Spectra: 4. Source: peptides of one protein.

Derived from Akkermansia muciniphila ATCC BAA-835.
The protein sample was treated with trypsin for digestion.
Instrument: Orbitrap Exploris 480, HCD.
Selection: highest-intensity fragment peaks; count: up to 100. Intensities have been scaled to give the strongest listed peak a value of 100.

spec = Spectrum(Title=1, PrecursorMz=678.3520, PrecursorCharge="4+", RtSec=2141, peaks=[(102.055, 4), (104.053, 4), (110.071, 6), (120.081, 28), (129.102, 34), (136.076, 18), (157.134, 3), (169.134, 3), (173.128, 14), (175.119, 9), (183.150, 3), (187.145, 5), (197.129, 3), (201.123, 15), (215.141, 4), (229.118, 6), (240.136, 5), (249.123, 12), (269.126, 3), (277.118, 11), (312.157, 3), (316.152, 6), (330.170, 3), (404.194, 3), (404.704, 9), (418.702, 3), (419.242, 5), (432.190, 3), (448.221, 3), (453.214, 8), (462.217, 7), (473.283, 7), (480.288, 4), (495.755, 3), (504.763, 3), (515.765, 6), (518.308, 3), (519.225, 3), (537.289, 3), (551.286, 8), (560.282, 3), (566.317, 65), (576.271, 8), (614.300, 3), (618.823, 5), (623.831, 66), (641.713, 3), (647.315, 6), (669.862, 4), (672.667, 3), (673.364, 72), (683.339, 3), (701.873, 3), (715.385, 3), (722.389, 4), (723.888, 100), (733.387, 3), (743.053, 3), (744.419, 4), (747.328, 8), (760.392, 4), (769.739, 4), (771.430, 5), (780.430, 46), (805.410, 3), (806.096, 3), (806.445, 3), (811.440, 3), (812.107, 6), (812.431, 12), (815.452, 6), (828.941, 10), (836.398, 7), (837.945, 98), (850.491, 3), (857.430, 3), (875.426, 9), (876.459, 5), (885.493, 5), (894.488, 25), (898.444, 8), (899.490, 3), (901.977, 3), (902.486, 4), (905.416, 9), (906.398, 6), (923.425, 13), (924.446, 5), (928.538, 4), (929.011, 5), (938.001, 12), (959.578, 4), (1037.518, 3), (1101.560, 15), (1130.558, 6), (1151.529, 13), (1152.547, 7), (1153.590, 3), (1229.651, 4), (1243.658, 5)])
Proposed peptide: FEKPGNYSIDLTVDGELASRVPFR
Posterior probability: 99%
Interpreted peaks: {"y13^2": 723.888, "y15^2": 837.945, "y12^2": 673.364, "y11^2": 623.831, "y10^2": 566.317, "y14^2": 780.430, "F immonium": 120.081, "y16^2": 894.488, "Y immonium": 136.076, "internal SI": 201.123, "internal SI-CO": 173.128, "b10": 1151.529, "b8": 923.425, "y17^2": 938.001, "a2": 249.123, "b2": 277.118, "y15-H2O^2": 828.941, "y1": 175.119, "b8-H2O": 905.416, "b10^2": 576.271, "b8-H2O^2": 453.214, "b7": 836.398, "b8^2": 462.217, "y8^2": 473.283, "internal ID": 229.118, "y7-NH3": 815.452, "b8-NH3": 906.398, "internal SID": 316.152, "y3": 419.242, "internal LT-CO": 187.145, "y14-H2O^2": 771.430, "y6-NH3": 744.419, "internal LT": 215.141, "E immonium": 102.055, "y8-NH3": 928.538, "y21^2": 1153.590, "internal PGN": 269.126, "b7^2": 418.702, "internal VP": 197.129, "b12^2": 683.339, "internal VP-CO": 169.134, "internal PGNY": 432.190, "y4": 518.308}

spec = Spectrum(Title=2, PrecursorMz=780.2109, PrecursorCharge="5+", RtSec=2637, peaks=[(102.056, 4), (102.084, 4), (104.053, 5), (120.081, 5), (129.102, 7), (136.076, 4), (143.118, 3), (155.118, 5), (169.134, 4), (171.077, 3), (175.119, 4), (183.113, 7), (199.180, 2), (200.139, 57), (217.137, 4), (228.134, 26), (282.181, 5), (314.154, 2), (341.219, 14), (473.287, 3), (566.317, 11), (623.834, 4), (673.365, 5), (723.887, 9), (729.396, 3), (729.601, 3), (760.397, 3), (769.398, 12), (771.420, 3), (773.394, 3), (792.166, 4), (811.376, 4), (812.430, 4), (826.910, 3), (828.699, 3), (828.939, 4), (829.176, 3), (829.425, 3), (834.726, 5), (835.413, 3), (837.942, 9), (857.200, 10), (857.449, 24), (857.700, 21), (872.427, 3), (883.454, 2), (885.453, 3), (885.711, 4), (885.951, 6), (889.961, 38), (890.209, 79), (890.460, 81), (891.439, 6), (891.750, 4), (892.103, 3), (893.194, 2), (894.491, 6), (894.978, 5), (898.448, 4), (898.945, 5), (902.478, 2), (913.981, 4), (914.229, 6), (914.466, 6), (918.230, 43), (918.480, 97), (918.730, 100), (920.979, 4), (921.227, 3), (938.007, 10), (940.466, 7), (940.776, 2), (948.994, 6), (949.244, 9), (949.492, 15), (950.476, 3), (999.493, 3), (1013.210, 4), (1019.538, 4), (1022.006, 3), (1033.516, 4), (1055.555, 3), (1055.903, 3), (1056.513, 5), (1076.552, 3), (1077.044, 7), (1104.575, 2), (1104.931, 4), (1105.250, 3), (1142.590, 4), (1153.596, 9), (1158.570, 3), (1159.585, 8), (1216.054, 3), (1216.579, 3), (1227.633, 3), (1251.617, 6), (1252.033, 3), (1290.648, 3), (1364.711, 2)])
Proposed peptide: NLIMNFQGLRFEKPGNYSIDLTVDGELASRVPFR
Posterior probability: 99%
Interpreted peaks: {"a2": 200.139, "b2": 228.134, "b3": 341.219, "y21^3": 769.398, "y10^2": 566.317, "y17^2": 938.007, "y13^2": 723.887, "y15^2": 837.942, "y21^2": 1153.596, "y16^2": 894.491, "F immonium": 120.081, "y12^2": 673.365, "M immonium": 104.053, "Y immonium": 136.076, "y11^2": 623.834, "E immonium": 102.056, "y1": 175.119, "y18^2": 1019.538, "y15-H2O^2": 828.939, "y30^3": 1142.590, "y8^2": 473.287, "y15-NH3^2": 829.425, "y14-H2O^2": 771.420, "y19^2": 1076.552, "y28^3": 1055.555, "y29^3": 1104.575}

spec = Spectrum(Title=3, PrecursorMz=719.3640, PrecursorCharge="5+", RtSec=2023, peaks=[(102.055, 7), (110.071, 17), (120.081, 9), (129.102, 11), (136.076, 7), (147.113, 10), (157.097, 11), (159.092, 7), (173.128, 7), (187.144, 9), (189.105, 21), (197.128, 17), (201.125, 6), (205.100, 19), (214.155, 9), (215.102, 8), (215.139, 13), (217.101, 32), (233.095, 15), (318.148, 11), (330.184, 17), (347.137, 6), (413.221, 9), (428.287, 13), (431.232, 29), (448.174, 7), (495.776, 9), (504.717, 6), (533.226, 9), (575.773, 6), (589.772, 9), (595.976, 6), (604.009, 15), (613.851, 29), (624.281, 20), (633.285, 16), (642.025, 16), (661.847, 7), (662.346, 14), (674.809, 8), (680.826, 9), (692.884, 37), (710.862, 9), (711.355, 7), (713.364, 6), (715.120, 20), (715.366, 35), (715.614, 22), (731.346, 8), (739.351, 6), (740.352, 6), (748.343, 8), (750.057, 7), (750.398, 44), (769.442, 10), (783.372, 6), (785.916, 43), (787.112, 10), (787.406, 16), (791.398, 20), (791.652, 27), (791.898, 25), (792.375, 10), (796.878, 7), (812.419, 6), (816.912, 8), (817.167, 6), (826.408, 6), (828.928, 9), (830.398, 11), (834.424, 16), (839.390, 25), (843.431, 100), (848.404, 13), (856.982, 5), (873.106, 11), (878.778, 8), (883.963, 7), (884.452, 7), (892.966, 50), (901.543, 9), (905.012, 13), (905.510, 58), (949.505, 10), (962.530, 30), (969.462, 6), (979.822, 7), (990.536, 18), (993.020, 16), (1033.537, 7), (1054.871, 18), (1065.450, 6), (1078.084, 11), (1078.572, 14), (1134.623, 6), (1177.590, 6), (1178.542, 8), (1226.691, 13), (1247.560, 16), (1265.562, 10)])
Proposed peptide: ICLTPEDEGTHELGLSIVDADGTPLDKERMPIK
Posterior probability: 99%
Interpreted peaks: {"y15^2": 843.431, "y16^2": 892.966, "y13^2": 750.398, "y14^2": 785.916, "y12^2": 692.884, "b2": 217.101, "y10^2": 613.851, "b4": 431.232, "b16-H2O^2": 839.390, "a2": 189.105, "y29^3": 1054.871, "b3": 330.184, "internal LT-H2O": 197.128, "H immonium": 110.071, "y18^2": 993.020, "y15-H2O^2": 834.424, "y18^3": 662.346, "y10": 1226.691, "internal LT": 215.139, "b16^2": 848.404, "y20^2": 1078.084, "y1-H2O": 129.102, "internal CLT": 318.148, "y1": 147.113, "y17^2": 949.505, "b4-H2O": 413.221, "internal LT-CO": 187.144, "b14^2": 748.343, "internal VD": 215.102, "internal LS-CO": 173.128, "y16-NH3^2": 884.452, "y16-H2O^2": 883.963, "E immonium": 102.055, "internal LS": 201.125, "y21^2": 1134.623}

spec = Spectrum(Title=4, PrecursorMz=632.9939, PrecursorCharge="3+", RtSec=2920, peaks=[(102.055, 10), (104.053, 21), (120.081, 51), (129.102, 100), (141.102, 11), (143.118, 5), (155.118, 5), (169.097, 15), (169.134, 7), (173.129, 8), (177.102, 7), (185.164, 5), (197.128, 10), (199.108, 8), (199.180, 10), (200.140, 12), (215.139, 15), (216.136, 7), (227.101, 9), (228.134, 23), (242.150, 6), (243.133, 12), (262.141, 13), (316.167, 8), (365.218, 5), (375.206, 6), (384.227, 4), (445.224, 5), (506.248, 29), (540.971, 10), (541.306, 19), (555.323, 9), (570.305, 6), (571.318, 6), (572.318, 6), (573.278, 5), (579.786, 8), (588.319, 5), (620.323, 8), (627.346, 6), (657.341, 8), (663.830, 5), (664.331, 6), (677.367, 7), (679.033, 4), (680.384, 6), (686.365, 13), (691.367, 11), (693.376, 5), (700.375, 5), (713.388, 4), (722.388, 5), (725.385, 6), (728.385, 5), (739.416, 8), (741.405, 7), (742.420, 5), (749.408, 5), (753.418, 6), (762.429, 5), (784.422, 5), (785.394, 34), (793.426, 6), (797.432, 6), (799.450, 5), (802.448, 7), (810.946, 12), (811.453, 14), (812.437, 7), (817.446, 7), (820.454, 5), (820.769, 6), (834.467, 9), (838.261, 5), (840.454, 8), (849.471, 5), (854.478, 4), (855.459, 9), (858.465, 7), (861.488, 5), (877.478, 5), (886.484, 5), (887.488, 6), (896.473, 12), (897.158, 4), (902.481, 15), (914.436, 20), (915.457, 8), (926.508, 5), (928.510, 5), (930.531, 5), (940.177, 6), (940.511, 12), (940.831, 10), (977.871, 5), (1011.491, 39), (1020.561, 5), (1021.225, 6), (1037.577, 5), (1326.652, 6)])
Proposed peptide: INFPVPAFPEGASFFTR
Posterior probability: 99%
Interpreted peaks: {"F immonium": 120.081, "y9": 1011.491, "y7": 785.394, "y9^2": 506.248, "b2": 228.134, "y8": 914.436, "a2": 200.140, "E immonium": 102.055, "y10^2": 579.786, "y5": 657.341, "internal PAF": 316.167, "b7": 739.416, "b3": 375.206, "y12": 1326.652, "b5": 571.318, "y12^2 isotope": 664.331, "y4": 570.305, "y6": 728.385, "y12^2": 663.830, "b8": 886.484, "internal PVPA": 365.218, "b7-NH3": 722.388}

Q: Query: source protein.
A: Uncharacterized protein (Amuc_0362, B2UMZ5).

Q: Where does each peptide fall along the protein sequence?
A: ICLTPEDEGTHELGLSIVDADGTPLDKERMPIK (46-78), INFPVPAFPEGASFFTR (79-95), NLIMNFQGLRFEKPGNYSIDLTVDGELASRVPFR (96-129), FEKPGNYSIDLTVDGELASRVPFR (106-129).

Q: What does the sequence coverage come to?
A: 60% of the sequence (84 out of 140 residues).